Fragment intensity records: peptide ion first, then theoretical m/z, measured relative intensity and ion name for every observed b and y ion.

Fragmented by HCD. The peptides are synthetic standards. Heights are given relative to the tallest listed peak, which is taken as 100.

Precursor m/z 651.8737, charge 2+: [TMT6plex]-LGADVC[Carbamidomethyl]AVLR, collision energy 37
175.119 100 y1+
288.203 12 y2+
343.254 25 b1+
359.207 3 y6++
387.271 5 y3+
400.276 10 b2+
458.309 7 y4+
471.313 11 b3+
586.340 75 b4+
618.339 6 y5+
685.408 26 b5+
717.408 72 y6+
832.435 12 y7+
845.439 29 b6+
903.472 11 y8+
916.476 54 b7+
960.493 55 y9+
1015.544 41 b8+
1128.628 23 b9+

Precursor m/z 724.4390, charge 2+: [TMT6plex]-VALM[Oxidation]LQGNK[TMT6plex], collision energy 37
329.239 99 b1+
376.276 36 y1+
400.276 100 b2+
490.319 17 y2+
513.360 58 b3+
547.340 55 y3+
660.395 11 b4+
675.399 31 y4+
773.479 3 b5+
788.483 22 y5+
901.538 4 b6+
935.518 3 y6+
1048.602 2 y7+
1072.602 1 b8+
1119.639 3 y8+

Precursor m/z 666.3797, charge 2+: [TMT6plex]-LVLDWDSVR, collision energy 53
175.119 100 y1+
274.187 11 y2+
343.254 89 b1+
361.219 66 y3+
442.323 46 b2+
476.246 5 y4+
555.407 12 b3+
662.326 17 y5+
670.434 41 b4+
971.540 2 b6+